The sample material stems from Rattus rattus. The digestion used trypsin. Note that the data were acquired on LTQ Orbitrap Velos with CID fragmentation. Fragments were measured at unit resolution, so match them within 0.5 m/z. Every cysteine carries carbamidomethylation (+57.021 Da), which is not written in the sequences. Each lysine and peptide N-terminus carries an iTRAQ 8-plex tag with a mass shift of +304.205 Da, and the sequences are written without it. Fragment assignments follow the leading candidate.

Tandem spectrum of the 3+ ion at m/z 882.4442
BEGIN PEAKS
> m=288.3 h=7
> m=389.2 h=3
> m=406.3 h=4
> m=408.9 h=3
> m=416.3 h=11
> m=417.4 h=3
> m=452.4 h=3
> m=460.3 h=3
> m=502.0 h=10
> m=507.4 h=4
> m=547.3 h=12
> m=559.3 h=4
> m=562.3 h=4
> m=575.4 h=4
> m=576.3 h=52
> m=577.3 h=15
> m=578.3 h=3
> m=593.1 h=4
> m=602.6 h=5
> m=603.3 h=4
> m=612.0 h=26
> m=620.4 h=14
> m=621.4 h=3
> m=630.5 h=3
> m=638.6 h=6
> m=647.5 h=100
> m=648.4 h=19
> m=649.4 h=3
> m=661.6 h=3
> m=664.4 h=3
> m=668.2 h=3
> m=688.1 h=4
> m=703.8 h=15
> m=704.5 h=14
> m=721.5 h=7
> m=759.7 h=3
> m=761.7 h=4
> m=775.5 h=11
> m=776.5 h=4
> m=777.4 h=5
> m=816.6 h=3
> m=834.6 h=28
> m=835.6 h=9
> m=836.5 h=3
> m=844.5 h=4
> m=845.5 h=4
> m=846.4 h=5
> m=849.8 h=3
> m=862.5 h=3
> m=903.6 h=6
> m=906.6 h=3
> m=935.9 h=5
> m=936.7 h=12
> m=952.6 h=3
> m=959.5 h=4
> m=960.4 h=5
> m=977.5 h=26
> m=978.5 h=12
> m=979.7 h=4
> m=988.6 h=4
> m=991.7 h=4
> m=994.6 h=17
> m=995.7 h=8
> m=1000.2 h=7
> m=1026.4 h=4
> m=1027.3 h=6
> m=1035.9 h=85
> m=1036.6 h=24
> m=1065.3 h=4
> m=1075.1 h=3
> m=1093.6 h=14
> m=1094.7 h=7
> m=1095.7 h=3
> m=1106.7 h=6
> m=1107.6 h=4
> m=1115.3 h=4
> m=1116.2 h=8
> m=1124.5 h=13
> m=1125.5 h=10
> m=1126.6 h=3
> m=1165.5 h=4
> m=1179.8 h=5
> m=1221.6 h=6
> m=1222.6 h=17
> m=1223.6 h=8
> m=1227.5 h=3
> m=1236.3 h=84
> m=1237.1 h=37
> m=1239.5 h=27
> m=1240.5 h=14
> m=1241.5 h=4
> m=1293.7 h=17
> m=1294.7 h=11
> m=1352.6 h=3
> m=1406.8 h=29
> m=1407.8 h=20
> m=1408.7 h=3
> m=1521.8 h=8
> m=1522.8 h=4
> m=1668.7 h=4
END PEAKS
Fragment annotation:
m/z 288.3: y(2)
m/z 416.3: y(3)
m/z 576.3: y(4)
m/z 647.5: y(5)
m/z 775.5: y(6)
m/z 862.5: y(7)
m/z 977.5: y(8)
m/z 1124.5: y(9)
m/z 1239.5: y(10)
m/z 1352.6: y(11)
m/z 906.6: y(15)^2+
m/z 406.3: b(1)
m/z 507.4: b(2)
m/z 721.5: b(4)
m/z 834.6: b(5)
m/z 994.6: b(6)
m/z 1093.6: b(7)
m/z 547.3: b(7)^2+
m/z 1222.6: b(8)
m/z 1293.7: b(9)
m/z 1406.8: b(10)
m/z 1521.8: b(11)
m/z 1035.9: b(16)^2+
m/z 1236.3: b(19)^2+
m/z 844.5: y(7)-H2O
m/z 959.5: y(8)-H2O
m/z 960.4: y(8)-NH3
m/z 816.6: b(5)-H2O
m/z 612.0: b(8)^2+ or y(10)-NH3^2+
m/z 620.4: b(3) or y(10)^2+
m/z 417.4: y(3) 13C
m/z 577.3: y(4) 13C
m/z 648.4: y(5) 13C
m/z 776.5: y(6) 13C
m/z 835.6: b(5) 13C
m/z 978.5: y(8) 13C
m/z 995.7: b(6) 13C
m/z 1094.7: b(7) 13C
m/z 1125.5: y(9) 13C
m/z 1223.6: b(8) 13C
m/z 1240.5: y(10) 13C
m/z 1294.7: b(9) 13C
m/z 1407.8: b(10) 13C
m/z 1522.8: b(11) 13C
First choice: TTLTLCVEAIDFDSQACQLR [secure, 99%]
Theoretical neutral mass: 2644.3143 Da
Precursor error: -1.3 ppm
Matched intensity: 71%
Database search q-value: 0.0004
Measured neutral mass: 2644.311 Da
Order taken from the database: L3-T4